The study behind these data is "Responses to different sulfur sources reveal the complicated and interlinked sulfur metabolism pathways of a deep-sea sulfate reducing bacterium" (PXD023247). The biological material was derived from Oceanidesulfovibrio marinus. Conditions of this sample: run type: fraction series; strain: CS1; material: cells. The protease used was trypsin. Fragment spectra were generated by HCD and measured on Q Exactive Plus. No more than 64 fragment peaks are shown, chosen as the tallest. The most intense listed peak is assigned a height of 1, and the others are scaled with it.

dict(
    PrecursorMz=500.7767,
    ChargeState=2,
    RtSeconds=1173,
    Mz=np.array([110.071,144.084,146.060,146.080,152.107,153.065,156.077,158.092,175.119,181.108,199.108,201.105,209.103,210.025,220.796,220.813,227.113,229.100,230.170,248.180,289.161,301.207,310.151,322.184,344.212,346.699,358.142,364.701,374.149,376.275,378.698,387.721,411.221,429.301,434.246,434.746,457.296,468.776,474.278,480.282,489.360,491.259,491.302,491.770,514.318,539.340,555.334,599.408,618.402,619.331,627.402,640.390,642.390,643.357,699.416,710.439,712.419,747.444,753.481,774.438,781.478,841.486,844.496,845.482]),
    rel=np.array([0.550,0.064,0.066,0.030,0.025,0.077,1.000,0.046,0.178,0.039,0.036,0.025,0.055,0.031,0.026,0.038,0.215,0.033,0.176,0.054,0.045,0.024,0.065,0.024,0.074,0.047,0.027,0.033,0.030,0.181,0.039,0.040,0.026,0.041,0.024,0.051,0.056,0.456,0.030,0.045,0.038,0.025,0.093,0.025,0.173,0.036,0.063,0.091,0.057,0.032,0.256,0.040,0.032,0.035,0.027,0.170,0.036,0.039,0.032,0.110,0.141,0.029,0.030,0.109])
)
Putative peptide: (+229.16)-NIGIM(+15.99)AH, almost certain
Modifications: a TMT 6/10/11-plex tag on the N-terminus and oxidation on M5 | Formula: C40[13C]4H74N11[15N]O12S | Bond coverage: 6 of 6 | Species: Oceanidesulfovibrio marinus | Specificity: one end was not made by the enzyme | Residues the ladder does not order: none
Annotated peaks: 110.07: immonium H; 156.08: y1; 209.10: y2-H2O; 227.11: y2; 230.17: intact tag; 310.15: y3-CH4SO; 344.21: b1; 374.15: y3; 429.30: a2; 457.30: b2; 468.78: parent-CH4SO++; 491.77: parent-H2O++; 514.32: b3; 599.41: a4; 627.40: b4; 710.44: b5-CH4SO; 774.44: b5; 781.48: b6-CH4SO; 845.48: b6